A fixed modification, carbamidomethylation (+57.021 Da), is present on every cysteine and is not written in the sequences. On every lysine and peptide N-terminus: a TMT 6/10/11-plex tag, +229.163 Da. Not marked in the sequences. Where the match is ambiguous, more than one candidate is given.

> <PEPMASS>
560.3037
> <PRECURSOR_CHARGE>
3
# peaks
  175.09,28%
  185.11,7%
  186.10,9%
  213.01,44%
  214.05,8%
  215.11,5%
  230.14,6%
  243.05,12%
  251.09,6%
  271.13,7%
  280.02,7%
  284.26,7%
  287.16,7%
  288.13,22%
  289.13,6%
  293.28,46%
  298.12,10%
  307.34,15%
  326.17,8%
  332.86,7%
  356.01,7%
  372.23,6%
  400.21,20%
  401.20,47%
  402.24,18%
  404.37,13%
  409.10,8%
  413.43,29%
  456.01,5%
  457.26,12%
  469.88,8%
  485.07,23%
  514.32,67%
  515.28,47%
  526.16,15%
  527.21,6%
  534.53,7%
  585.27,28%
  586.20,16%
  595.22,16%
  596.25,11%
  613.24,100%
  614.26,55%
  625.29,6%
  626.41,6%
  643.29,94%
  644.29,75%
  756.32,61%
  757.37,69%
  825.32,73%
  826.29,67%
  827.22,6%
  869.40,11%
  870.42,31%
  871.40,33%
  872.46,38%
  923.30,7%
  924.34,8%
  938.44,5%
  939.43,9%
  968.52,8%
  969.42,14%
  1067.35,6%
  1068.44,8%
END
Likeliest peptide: GLGSS(+79.97)PDLELLLR
Posterior probability: 0.65
Other candidates: GLGS(+79.97)SPDLELLLR (0.30)
These differ only in where the modification sits.
Source protein: Solute carrier family 35 member C2 (SLC35C2, Q9NQQ7); Protein positions: 332-344; Species: Homo sapiens; Neutral mass: 1677.889 Da
Marked peaks for the first candidate: 175.09: y1; 271.13: y2-NH3; 287.16: b1; 288.13: y2; 372.23: a2; 400.21: b2; 401.20: y3; 413.43: b7-H3PO4++; 457.26: b3; 469.88: b8-H3PO4++; 485.07: y8++; 514.32: y4; 526.16: b4-H2O; 527.21: b4-H2O isotope; 613.24: b5-H3PO4; 625.29: y5-H2O; 626.41: y5-NH3; 643.29: y5; 756.32: y6; 825.32: b7-H3PO4; 871.40: y7; 923.30: b7; 938.44: b8-H3PO4; 968.52: y8

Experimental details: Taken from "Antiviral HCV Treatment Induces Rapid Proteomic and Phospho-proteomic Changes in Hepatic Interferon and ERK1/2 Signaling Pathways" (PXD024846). Sampled organism(s): Homo sapiens. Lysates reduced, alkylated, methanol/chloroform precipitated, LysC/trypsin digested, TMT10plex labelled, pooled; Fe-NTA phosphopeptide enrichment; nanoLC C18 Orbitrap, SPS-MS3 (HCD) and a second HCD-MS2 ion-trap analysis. Sample details: material: liver biopsy; clinical group: chronic hepatitis C virus infection; treatment: before and after direct-acting antiviral therapy mixed in TMT plex. The measurements were made on Orbitrap Fusion. The fragment scans are low resolution (about ±0.5 m/z).